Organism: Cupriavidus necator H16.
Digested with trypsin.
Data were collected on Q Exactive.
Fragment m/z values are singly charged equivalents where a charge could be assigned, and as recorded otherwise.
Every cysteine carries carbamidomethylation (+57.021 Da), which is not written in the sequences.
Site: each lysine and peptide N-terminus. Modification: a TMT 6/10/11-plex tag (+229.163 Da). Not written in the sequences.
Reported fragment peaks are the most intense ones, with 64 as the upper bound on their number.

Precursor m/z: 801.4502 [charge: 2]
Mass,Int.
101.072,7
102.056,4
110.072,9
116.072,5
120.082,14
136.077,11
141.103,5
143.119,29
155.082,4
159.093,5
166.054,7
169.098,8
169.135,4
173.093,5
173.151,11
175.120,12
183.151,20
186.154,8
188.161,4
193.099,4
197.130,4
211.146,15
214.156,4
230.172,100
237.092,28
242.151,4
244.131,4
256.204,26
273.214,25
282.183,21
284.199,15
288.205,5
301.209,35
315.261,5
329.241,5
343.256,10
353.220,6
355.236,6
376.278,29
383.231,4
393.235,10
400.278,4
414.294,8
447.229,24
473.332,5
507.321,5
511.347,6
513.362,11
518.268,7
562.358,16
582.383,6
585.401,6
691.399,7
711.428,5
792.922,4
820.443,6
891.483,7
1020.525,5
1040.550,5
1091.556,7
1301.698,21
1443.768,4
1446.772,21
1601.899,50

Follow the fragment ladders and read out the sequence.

Precursor m/z 801.4502 at 2+ works out to 1600.886 Da neutral mass.

Reading the y ions from the C-terminus, with water plus a proton (19.018) as the start:
y1 376.278: +357.260 = K(+229.16)
y2 562.358: +186.080 = W
y3 691.399: +129.041 = E
y4 820.443: +129.044 = E
y5 891.483: +71.040 = A
y6 1020.525: +129.042 = E
y7 1091.556: +71.031 = A
y9 1301.698: +210.142 = possibly L/I + P (order not shown)
Last y ion to whole peptide (MH+): 300.20 = A with the terminal +229.16

In the b series, reading runs from the N-terminus and begins at a proton (1.007):
b1 301.209: +300.202 = A with the terminal +229.16
b3 511.347: +210.138 = possibly L/I + P (order not shown)
b4 582.383: +71.036 = A
b5 711.428: +129.045 = E
b 1040.550: +329.122 = an unassigned stretch
Between the last b ion and the whole peptide (MH+ - H2O): 543.33 = possibly K(+229.16) + W (order not shown)

Result: A{210.138}AEAEEWK, incomplete where a mass is shown.

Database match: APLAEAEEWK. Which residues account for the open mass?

210.138: PL, 210.137 by calculation
The whole peptide comes to 1600.887 Da, against 1600.886 measured.

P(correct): 99%
Peak annotations: 102.06 [imm. E] | 159.09 [imm. W] | 230.17 [whole tag] | 273.21 [a1] | 282.18 [internal PLA] | 301.21 [b1] | 376.28 [y1] | 511.35 [b3] | 562.36 [y2] | 582.38 [b4] | 691.40 [y3] | 711.43 [b5] | 820.44 [y4] | 891.48 [y5] | 1020.53 [y6] | 1040.55 [b8] | 1091.56 [y7] | 1301.70 [y9] | 1601.90 [precursor]